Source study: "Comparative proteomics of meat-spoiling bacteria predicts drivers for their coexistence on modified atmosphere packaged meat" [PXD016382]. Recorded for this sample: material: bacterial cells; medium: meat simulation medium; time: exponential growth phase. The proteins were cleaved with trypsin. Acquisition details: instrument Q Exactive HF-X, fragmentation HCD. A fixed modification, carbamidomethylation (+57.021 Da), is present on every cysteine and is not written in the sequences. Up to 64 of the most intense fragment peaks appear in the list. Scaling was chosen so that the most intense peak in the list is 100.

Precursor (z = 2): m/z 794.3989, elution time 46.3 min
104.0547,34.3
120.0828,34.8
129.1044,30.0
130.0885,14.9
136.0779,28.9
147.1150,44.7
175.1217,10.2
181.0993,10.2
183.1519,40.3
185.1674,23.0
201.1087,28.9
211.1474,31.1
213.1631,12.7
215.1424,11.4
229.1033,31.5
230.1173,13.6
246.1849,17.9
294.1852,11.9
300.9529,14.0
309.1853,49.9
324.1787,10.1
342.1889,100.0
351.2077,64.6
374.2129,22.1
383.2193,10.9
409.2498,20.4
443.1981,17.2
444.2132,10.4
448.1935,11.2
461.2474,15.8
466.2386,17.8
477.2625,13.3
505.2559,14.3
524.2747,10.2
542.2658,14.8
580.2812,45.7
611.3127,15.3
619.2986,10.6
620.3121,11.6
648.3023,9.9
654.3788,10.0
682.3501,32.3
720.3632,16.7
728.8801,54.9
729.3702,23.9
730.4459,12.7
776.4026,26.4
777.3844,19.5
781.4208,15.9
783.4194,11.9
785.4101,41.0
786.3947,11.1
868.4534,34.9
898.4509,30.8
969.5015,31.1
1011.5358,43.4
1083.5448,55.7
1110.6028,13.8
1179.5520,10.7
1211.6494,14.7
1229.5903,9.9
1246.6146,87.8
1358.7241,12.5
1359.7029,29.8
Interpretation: MPIYNTSVASDYVK (confidence 99%)
Modified residues: none; Theoretical neutral mass: 1586.7650 Da; Error: +11.5 ppm; Share of listed intensity explained: 56%; Bond coverage: 13 of 13; Protein: Bifunctional purine biosynthesis protein PurH (purH, A0A1D2KN07); Measured neutral mass: 1586.783 Da
Marked peaks:
104.0547,34.3 "M immonium"
120.0828,34.8 "?"
129.1044,30.0 "y1-H2O"
130.0885,14.9 "y1-NH3"
136.0779,28.9 "Y immonium"
147.1150,44.7 "y1"
175.1217,10.2 "?"
181.0993,10.2 "?"
183.1519,40.3 "int PI-CO"
185.1674,23.0 "?"
201.1087,28.9 "a2"
211.1474,31.1 "int PI"
213.1631,12.7 "?"
215.1424,11.4 "?"
229.1033,31.5 "b2"
230.1173,13.6 "?"
246.1849,17.9 "y2"
294.1852,11.9 "?"
300.9529,14.0 "?"
309.1853,49.9 "?"
324.1787,10.1 "b3-H2O"
342.1889,100.0 "b3"
351.2077,64.6 "?"
374.2129,22.1 "int PIY"
383.2193,10.9 "?"
409.2498,20.4 "y3"
443.1981,17.2 "?"
444.2132,10.4 "?"
448.1935,11.2 "?"
461.2474,15.8 "?"
466.2386,17.8 "?"
477.2625,13.3 "a4"
505.2559,14.3 "b4"
524.2747,10.2 "y4"
542.2658,14.8 "?"
580.2812,45.7 "?"
611.3127,15.3 "y5"
619.2986,10.6 "b5"
620.3121,11.6 "?"
648.3023,9.9 "?"
654.3788,10.0 "?"
682.3501,32.3 "y6"
720.3632,16.7 "y13-NH3++"
728.8801,54.9 "y13++"
729.3702,23.9 "?"
730.4459,12.7 "?"
776.4026,26.4 "?"
777.3844,19.5 "?"
781.4208,15.9 "y7"
783.4194,11.9 "?"
785.4101,41.0 "?"
786.3947,11.1 "?"
868.4534,34.9 "y8"
898.4509,30.8 "?"
969.5015,31.1 "y9"
1011.5358,43.4 "?"
1083.5448,55.7 "y10"
1110.6028,13.8 "?"
1179.5520,10.7 "b11"
1211.6494,14.7 "?"
1229.5903,9.9 "y11-NH3"
1246.6146,87.8 "y11"
1358.7241,12.5 "?"
1359.7029,29.8 "y12"